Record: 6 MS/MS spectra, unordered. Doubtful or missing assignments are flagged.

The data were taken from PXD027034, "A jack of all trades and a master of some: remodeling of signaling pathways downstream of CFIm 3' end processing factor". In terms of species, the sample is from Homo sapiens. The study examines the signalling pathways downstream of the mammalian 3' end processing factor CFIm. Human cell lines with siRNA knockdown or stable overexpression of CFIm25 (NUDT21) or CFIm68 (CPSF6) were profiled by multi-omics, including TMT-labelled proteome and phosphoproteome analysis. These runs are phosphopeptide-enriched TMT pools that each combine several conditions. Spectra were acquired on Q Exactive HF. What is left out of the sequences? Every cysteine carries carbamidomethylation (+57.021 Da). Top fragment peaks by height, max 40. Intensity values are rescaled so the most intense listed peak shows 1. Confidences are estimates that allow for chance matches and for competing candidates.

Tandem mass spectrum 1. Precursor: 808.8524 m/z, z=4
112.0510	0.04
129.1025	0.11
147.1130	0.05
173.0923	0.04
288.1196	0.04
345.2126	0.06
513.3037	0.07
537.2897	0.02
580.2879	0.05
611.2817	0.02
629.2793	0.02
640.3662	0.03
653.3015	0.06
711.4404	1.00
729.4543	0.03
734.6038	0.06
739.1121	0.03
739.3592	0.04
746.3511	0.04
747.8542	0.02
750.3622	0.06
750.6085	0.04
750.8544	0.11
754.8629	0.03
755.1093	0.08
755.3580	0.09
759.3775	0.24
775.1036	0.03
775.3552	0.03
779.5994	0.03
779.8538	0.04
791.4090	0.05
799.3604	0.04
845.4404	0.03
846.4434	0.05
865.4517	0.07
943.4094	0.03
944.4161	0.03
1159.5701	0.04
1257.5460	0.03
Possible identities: not identified

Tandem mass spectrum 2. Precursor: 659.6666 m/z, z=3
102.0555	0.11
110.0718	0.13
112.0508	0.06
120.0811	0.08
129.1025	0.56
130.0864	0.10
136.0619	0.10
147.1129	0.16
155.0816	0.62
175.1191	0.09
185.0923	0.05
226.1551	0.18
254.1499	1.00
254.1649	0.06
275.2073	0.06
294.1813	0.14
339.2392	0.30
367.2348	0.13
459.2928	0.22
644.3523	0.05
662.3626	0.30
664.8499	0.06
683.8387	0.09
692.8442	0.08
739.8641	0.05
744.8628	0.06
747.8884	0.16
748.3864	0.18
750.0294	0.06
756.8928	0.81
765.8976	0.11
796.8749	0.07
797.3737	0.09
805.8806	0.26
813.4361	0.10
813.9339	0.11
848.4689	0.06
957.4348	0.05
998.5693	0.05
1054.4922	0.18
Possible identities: not identified

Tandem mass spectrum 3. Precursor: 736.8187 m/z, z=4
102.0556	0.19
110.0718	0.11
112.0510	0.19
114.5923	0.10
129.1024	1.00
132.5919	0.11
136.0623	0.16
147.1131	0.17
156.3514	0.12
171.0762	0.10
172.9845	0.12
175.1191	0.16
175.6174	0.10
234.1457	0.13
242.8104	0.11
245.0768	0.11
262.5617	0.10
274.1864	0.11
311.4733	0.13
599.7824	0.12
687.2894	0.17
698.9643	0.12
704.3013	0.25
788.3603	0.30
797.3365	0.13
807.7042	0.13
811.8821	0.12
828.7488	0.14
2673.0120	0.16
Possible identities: unassigned

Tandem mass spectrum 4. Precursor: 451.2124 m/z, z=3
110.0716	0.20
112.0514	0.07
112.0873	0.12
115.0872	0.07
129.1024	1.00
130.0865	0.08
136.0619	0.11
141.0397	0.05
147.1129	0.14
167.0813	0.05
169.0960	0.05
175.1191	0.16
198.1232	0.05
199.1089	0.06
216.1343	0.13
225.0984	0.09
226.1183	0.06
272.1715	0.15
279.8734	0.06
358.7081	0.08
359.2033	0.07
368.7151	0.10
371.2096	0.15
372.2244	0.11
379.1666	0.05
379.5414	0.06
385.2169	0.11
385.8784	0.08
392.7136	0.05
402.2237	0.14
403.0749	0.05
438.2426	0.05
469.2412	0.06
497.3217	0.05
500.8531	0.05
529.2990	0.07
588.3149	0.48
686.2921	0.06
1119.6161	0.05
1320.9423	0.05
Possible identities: unassigned

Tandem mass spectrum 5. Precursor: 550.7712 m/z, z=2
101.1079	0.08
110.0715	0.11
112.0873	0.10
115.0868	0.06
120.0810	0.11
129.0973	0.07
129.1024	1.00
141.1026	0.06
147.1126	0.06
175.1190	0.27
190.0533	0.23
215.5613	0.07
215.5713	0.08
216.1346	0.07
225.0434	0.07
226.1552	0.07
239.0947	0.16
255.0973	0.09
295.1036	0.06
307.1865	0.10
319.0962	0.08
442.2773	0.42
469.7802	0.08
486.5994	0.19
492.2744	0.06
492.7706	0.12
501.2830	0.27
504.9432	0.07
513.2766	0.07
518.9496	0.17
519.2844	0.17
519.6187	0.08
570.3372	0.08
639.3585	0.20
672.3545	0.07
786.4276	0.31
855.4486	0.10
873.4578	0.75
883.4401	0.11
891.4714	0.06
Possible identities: no peptide assigned

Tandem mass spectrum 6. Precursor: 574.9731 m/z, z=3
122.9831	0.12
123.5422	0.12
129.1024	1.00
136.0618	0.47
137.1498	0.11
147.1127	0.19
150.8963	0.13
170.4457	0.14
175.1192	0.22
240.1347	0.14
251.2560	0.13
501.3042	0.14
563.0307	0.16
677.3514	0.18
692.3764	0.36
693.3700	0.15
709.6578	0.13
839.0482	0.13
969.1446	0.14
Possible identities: unknown